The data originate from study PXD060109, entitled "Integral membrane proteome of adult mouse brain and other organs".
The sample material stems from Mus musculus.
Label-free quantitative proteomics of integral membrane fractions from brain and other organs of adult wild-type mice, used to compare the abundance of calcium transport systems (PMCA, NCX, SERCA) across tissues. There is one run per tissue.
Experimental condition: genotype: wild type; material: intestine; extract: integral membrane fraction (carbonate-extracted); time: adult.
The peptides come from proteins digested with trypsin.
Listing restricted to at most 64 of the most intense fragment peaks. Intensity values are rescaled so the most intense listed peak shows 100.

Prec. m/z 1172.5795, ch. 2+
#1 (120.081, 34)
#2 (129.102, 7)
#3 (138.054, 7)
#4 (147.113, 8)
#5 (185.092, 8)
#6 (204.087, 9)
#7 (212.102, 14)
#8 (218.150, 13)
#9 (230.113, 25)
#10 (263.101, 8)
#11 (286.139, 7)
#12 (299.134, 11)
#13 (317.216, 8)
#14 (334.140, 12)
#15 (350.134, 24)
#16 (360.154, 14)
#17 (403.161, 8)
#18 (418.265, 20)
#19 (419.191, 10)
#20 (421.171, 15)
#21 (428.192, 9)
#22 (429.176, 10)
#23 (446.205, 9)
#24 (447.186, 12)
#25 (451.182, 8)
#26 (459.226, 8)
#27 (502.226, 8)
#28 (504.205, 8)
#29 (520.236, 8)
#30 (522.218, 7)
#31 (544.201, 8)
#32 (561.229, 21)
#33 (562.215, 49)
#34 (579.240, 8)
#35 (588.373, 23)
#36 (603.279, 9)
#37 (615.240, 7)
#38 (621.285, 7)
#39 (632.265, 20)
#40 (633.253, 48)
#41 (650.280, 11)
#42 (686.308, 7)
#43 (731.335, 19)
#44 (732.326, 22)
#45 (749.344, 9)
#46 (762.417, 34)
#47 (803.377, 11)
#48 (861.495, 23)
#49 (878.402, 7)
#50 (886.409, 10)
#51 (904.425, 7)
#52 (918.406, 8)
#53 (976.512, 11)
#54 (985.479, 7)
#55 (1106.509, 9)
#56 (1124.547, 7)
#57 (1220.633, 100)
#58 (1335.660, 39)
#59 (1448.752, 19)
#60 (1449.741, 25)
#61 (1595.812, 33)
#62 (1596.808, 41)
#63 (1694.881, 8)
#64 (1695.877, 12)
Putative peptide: QTSFDAVFLDPFDVC(+71.04)GLTVAK
Estimated probability: 90%
Bond coverage: 14 of 20
From protein: UDP-glucuronosyltransferase 1A7 (Ugt1a7, Q6ZQM8)
Precursor neutral mass: 2343.144 Da
Residues the ladder does not order: Q1-T2, S3-D5, P11-F12, D13-V14, G16-L17
Fragment annotation: imm(F) = 120.081, y1-H2O = 129.102, y1 = 147.113, b2-H2O = 212.102, y2 = 218.150, b2 = 230.113, int FD = 263.101, int DAV = 286.139, b3-H2O = 299.134, y3 = 317.216, int FDA = 334.140, int SFD = 350.134, int DPF = 360.154, y4 = 418.265, int SFDA = 421.171, b4-H2O = 446.205, b4-NH3 = 447.186, int TSFD = 451.182, int PFDV = 459.226, b5-H2O = 561.229, b5-NH3 = 562.215, b5 = 579.240, y6 = 588.373, b6-H2O = 632.265, b6-NH3 = 633.253, b6 = 650.280, b7-H2O = 731.335, b7-NH3 = 732.326, b7 = 749.344, y7 = 762.417, b8-H2O = 878.402, y9 = 976.512, b10-H2O = 1106.509, y11 = 1220.633, y12 = 1335.660, y13 = 1448.752, y14 = 1595.812, y14 M+1 = 1596.808, y15 = 1694.881, y15 M+1 = 1695.877